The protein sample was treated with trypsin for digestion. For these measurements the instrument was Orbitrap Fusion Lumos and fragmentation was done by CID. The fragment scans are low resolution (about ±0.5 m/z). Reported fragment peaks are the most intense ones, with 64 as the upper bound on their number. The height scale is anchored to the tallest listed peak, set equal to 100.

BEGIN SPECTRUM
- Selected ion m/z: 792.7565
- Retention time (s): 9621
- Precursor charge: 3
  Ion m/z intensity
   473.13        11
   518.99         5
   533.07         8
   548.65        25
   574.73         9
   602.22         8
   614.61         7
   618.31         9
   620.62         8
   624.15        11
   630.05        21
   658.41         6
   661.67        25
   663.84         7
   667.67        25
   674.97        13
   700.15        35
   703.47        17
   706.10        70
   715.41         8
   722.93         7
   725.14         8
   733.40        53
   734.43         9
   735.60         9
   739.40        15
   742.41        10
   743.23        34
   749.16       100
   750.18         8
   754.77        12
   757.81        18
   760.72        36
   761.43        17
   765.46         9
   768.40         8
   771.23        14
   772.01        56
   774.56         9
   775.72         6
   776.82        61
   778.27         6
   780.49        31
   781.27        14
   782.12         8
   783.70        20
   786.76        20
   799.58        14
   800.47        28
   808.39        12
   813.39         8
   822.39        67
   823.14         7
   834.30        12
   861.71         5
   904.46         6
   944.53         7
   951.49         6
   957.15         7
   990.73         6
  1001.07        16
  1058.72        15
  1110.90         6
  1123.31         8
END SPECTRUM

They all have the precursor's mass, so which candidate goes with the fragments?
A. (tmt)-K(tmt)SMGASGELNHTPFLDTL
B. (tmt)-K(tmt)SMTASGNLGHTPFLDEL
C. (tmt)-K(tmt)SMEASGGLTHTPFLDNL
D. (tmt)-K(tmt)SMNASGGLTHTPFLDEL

Answer: B

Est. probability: 99%
Interpreted peaks: 749.16 b17+++; 706.10 b16+++; 822.39 b12++; 772.01 b11++; 733.40 y6; 700.15 y13++; 703.47 b10++; 1001.07 b15++; 1058.72 b16++; 674.97 b9++; 834.30 y7; 734.43 y6 iso1; 618.31 b8++ or y5-H2O; 715.41 y6-H2O; 1123.31 b17++; 533.07 b6++; 944.53 b14++